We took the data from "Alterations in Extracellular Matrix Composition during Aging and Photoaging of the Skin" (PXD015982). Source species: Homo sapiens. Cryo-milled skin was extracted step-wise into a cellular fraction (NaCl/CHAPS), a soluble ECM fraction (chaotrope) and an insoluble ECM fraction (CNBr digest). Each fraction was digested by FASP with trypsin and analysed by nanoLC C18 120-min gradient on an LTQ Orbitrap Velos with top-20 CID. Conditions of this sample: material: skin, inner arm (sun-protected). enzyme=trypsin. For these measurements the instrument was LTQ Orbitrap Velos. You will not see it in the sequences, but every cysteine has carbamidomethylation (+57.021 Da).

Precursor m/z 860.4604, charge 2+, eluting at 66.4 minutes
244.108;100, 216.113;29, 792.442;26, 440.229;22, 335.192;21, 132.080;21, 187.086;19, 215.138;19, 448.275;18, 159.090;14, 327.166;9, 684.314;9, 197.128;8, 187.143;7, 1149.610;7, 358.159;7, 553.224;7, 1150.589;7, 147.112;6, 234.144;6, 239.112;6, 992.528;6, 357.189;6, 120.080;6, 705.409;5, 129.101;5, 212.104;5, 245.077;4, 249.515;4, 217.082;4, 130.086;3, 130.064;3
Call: GWITIDEISGSIITSK 99%
Modifications: none
Elemental formula: C77H126N18O26
Bond coverage: 9 of 15
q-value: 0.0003
From protein: Desmocollin-3 (DSC3, Q14574)
Protein's organism: Homo sapiens
Interpreted peaks:
129.101,y1-H2O+
130.086,y1-NH3+
147.112,y1+
159.090,imm W
187.143,internal-IT-CO
197.128,internal-IT-H2O
215.138,internal-IT
216.113,a2+
217.082,internal-DE-CO
234.144,y2+
244.108,b2+
245.077,internal-DE
335.192,y3+
357.189,b3+
358.159,internal-IDE
440.229,b4-H2O+
448.275,y4+
705.409,y7+
792.442,y8+
1149.610,y11+